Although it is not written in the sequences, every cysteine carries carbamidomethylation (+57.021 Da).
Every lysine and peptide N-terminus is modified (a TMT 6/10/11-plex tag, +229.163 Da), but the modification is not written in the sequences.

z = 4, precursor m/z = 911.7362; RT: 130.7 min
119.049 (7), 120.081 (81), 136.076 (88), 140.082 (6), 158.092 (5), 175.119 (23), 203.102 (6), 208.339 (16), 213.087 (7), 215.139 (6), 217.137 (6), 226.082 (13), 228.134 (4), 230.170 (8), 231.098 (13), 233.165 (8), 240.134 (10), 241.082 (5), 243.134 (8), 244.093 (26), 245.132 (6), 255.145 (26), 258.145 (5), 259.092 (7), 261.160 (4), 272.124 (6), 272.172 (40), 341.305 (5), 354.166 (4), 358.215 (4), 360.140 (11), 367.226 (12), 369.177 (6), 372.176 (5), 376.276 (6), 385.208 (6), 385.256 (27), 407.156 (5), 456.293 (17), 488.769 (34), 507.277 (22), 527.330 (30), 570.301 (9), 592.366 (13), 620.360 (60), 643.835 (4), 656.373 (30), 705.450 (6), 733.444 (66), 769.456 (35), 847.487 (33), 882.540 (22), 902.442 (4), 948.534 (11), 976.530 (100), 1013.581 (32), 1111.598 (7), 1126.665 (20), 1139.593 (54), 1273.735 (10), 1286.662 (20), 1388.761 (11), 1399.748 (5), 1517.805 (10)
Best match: YNLINEYFLVGVTEELEDFIMLLEAALPR - 99%
Formula: C167[13C]4H264N35[15N]O49S; Theoretical neutral mass: 3642.9098 Da; Share of listed intensity explained: 91%; Species: Homo sapiens
Marked peaks:
ion	m/z
b6	976.530
Y immonium	136.076
F immonium	120.081
b4	733.444
b3	620.360
b7	1139.593
y2	272.172
y7	769.456
b5	847.487
y9	1013.581
y6	656.373
y5	527.330
y3	385.256
y2-NH3	255.145
internal NE	244.093
y1	175.119
b2	507.277
y8	882.540
b8	1286.662
y10	1126.665
y4	456.293
internal NE-H2O	226.082
internal TE	231.098
a3	592.366
internal TEE	360.140
a6	948.534
y12	1388.761
y13	1517.805
y11	1273.735
internal GVT-H2O	240.134
internal EL	243.134
intact tag	230.170
internal FL-CO	233.165
internal EE	259.092
a7	1111.598
internal TE-H2O	213.087
internal IM-CO	217.137
internal EL-CO	215.139
internal LEAA	385.208
internal EAA	272.124
a4	705.450
internal TE-CO	203.102
internal IM	245.132
b9	1399.748
internal GVT	258.145
internal NEY	407.156
y1-NH3	158.092
internal EE-H2O	241.082
internal EEL	372.176
internal EEL-H2O	354.166
internal IML	358.215
internal NL	228.134
internal FL	261.160

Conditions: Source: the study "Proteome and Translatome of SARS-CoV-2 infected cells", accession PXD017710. Sample from Homo sapiens. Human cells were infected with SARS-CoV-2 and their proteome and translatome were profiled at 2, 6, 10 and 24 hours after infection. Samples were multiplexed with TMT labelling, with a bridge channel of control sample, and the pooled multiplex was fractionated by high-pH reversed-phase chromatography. Recorded for this sample: run type: fraction series; material: cells; fraction: 7. The protease here was trypsin. Recorded with HCD fragmentation (instrument: Q Exactive HF).